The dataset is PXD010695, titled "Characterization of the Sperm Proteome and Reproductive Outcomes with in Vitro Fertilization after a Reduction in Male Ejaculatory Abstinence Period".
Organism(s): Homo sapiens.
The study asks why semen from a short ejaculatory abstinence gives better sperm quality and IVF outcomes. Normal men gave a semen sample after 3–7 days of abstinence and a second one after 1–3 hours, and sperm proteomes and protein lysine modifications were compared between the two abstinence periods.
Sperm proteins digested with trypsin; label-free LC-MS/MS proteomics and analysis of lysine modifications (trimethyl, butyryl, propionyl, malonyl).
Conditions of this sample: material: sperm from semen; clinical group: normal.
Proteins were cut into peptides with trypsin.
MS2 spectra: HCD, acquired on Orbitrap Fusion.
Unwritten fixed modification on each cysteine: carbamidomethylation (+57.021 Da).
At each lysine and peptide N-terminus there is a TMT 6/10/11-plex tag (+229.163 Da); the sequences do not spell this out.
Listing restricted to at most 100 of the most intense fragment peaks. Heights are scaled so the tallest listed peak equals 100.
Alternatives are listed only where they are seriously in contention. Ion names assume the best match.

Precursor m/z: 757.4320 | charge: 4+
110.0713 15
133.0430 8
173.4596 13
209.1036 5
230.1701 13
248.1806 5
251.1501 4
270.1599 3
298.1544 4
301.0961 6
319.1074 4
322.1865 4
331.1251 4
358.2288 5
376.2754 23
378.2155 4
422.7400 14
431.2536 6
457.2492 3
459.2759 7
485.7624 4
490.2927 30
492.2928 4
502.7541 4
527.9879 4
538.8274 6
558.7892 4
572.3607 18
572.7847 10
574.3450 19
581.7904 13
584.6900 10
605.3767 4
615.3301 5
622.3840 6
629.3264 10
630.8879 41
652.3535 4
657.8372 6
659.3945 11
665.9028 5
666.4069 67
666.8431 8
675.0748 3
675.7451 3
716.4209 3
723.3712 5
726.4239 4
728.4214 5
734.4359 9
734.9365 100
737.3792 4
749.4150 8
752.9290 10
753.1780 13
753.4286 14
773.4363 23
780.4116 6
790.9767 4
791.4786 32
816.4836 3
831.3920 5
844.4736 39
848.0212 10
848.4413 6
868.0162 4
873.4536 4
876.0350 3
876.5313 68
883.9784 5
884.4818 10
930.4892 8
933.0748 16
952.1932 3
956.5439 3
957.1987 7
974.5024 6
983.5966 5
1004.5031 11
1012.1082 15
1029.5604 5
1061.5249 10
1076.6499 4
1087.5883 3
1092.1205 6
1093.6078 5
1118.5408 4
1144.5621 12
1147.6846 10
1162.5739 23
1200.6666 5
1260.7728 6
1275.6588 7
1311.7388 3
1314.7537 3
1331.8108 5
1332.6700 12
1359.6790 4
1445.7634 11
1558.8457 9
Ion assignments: 376.2754 y(1) +K; 1076.6499 y(5); 538.8274 y(5)^2+; 1147.6846 y(6) +A; 574.3450 y(6)^2+; 1260.7728 y(7) +I; 630.8879 y(7)^2+; 1331.8108 y(8) +A; 666.4069 y(8)^2+; 734.9365 y(9)^2+ +H; 490.2927 y(9)^3+; 791.4786 y(10)^2+ +I; 527.9879 y(10)^3+; 848.0212 y(11)^2+ +L; 876.5313 y(12)^2+ +G; 584.6900 y(12)^3+; 933.0748 y(13)^2+ +I; 622.3840 y(13)^3+; 983.5966 y(14)^2+ +T; 1012.1082 y(15)^2+ +G; 675.0748 y(15)^3+; 1092.1205 y(16)^2+ +C; 728.4214 y(16)^3+; 358.2288 b(1) +Q; 459.2759 b(2) +T; 572.3607 b(3) +I; 659.3945 b(4) +S; 773.4363 b(5) +N; 844.4736 b(6) +A; 1004.5031 b(7) +C; 1061.5249 b(8) +G; 1162.5739 b(9) +T; 1275.6588 b(10) +I; 1332.6700 b(11) +G; 1445.7634 b(12) +L; 1558.8457 b(13) +I; 883.9784 b(15)^2+ +HA; 884.4818 b(21)^3+; 726.4239 y(9)-NH3^2+; 868.0162 y(12)-NH3^2+; 1144.5621 b(9)-H2O; 816.4836 a(6); 752.9290 precursor-H2O^4+; 753.1780 precursor-NH3^4+; 209.1036 internal HA; 251.1501 internal IH; 301.0961 internal CGT-H2O; 319.1074 internal CGT; 322.1865 internal IHA; 110.0713 immonium H; 133.0430 immonium C(cam); 230.1701 intact tag; 753.4286 precursor-NH3^4+ 13C
Putative IDs:
- QTISNACGTIGLIHAIANNKDK [0.99]
Mods: only the fixed ones | Formula: C122[13C]12H227N34[15N]3O39S | Explained intensity: 76% | Bonds covered: 18 of 21 | Protein's organism: Homo sapiens | Observed mass: 3025.699 Da